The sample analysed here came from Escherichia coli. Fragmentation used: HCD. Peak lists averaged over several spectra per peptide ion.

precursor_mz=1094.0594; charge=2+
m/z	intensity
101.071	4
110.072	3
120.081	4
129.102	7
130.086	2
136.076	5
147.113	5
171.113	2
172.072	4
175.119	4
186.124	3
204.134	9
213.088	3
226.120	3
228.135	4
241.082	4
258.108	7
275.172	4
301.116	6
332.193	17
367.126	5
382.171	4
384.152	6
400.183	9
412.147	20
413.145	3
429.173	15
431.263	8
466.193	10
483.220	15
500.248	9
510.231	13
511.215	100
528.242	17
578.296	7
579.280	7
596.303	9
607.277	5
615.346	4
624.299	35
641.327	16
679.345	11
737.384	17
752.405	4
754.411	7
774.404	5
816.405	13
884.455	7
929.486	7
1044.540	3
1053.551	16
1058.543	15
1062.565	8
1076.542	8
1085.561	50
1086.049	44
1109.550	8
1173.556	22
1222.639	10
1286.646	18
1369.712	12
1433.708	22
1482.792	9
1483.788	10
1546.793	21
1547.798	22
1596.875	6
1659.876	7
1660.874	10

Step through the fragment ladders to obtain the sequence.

Precursor neutral mass is 2186.104 Da (m/z 1094.0594, charge state 2+).

The y-ion series, read from the C-terminus, with a start of 19.018 (water plus a proton):
y1 147.113: +128.095 = K
y2 204.134: +57.021 = G
y3 275.172: +71.038 = A
y4 332.193: +57.021 = G
y5 431.263: +99.070 = V
y6 578.296: +147.033 = M(+15.99)
y7 679.345: +101.049 = T
y8 816.405: +137.060 = H
y9 929.486: +113.081 = L/I
y11 1173.556: +244.070 = a gap, perhaps D + E, or M(+15.99) + P
y12 1286.646: +113.090 = L/I
y13 1433.708: +147.062 = F
y14 1546.793: +113.085 = L/I
y15 1659.876: +113.083 = L/I
Subtracting the last y ion from MH+: 527.24 = an unread stretch

b series, N-terminal residue first, counted from a proton (1.007):
b2 258.108: +257.101 = a gap, perhaps A + W, or E + Q
b4 429.173: +171.065 = a gap, perhaps G + N
b5 528.242: +99.069 = V
b6 641.327: +113.085 = L/I
b7 754.411: +113.084 = L/I

Reading, N- to C-terminus: (257.101 Da)(171.065 Da)VLLFL(244.070 Da)LHTM[+15.9949]VGAGK (unresolved stretches are given as masses). Mass does not tell L from I, so L stands for either.

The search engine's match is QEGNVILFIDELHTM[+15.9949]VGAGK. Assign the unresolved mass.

- QE: calculated 257.101, observed 257.101
- GN: calculated 171.064, observed 171.065
- DE: calculated 244.070, observed 244.070
Its calculated mass is 2186.104 Da, and the precursor gives 2186.104.

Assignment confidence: 99%
Peak assignments: 511.215 (b5-NH3+) | 624.299 (b6-NH3+) | 1433.708 (y13+) | 1547.798 (y14+ isotope) | 1173.556 (y11+) | 1546.793 (y14+) | 412.147 (b4-NH3+) | 1286.646 (y12+) | 528.242 (b5+) | 332.193 (y4+) | 737.384 (b7-NH3+) | 641.327 (b6+) | 429.173 (b4+) | 510.231 (b5-H2O+) | 816.405 (y8+) | 1369.712 (y13-CH4SO+) | 679.345 (y7+) | 1483.788 (y14-CH4SO+ isotope) | 1222.639 (y12-CH4SO+) | 1660.874 (y15+ isotope) | 1482.792 (y14-CH4SO+) | 500.248 (a5+) | 400.183 (int(EGNV)) | 204.134 (y2+) | 1109.550 (y11-CH4SO+) | 431.263 (y5+) | 1659.876 (y15+) | 754.411 (b7+) | 258.108 (b2+) | 929.486 (y9+) | 129.102 (y1-H2O+) | 884.455 (b8-NH3+) | 578.296 (y6+) | 301.116 (int(EGN)) | 147.113 (y1+) | 752.405 (y8-CH4SO+) | 241.082 (b2-NH3+) | 172.072 (int(GN)) | 615.346 (y7-CH4SO+) | 275.172 (y3+) | 101.071 (a1+) | 228.135 (int(VGA)) | 120.081 (Imm-F) | 413.145 (b4-NH3+ isotope) | 186.124 (y2-H2O+) | 110.072 (Imm-H) | 130.086 (y1-NH3+)